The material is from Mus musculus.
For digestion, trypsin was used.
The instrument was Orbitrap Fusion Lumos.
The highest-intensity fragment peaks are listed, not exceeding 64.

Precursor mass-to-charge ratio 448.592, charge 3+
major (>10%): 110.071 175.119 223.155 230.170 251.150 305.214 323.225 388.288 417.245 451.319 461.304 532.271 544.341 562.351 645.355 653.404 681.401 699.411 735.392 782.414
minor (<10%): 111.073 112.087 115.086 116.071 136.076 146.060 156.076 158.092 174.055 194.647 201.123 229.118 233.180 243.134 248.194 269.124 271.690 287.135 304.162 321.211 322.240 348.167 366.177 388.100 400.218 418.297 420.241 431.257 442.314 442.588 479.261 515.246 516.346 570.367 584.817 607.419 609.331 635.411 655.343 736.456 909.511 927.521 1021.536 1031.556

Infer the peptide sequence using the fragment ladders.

The precursor's neutral mass is 1342.754 Da, given m/z 448.592 and charge 3+.

y series from the C-terminal end, starting value H2O + H+ (19.018):
y1 175.119: +156.101 = R
y2 304.162: +129.043 = E
y3 417.245: +113.083 = L/I
y4 532.271: +115.026 = D
y5 645.355: +113.084 = L/I
y6 782.414: +137.059 = H
Step from the final y ion to the whole peptide (MH+): 561.35 = a gap, perhaps E + K(+304.21)

Beginning at a proton (1.007), read the b ions from the N-terminus:
b2 562.351: +561.344 = a gap, perhaps E + K(+304.21)
b3 699.411: +137.060 = H
b5 927.521: +228.110 = a gap, perhaps D + L/I, or E + V, or M + P
From the final b ion to the full peptide (MH+, water subtracted): 398.23 = a gap (residues unknown)

Reading, N- to C-terminus: <561.344>HLDLER (unresolved stretches are given as masses). Read L as L or I.

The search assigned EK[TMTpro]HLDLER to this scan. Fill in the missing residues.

EK[TMTpro] accounts for the 561.344 gap (calc. 561.345).
The whole peptide comes to 1342.753 Da, against 1342.754 measured.

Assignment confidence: 99%
Fragment ions: immonium H (110.07); y5 (645.36); y4 (532.27); y3 (417.25); y1 (175.12); b2 (562.35); intact tag (305.21); y6 (782.41); b3 (699.41); b3-18 (681.40); b2-18 (544.34); internal-HL-28 (223.16); internal-HL (251.15); y1-17 (158.09); y2-17 (287.14); internal-LD (229.12); y2 (304.16); internal-LD-28 (201.12); internal-HLD (366.18); immonium R-17 (112.09); y4-17 (515.25); b5-18 (909.51); b5 (927.52); immonium H M+1 (111.07); y3-17 (400.22); internal-K[TMTpro]H (570.37); internal-LE (243.13); internal-HLDL (479.26); p-18^3+ (442.59)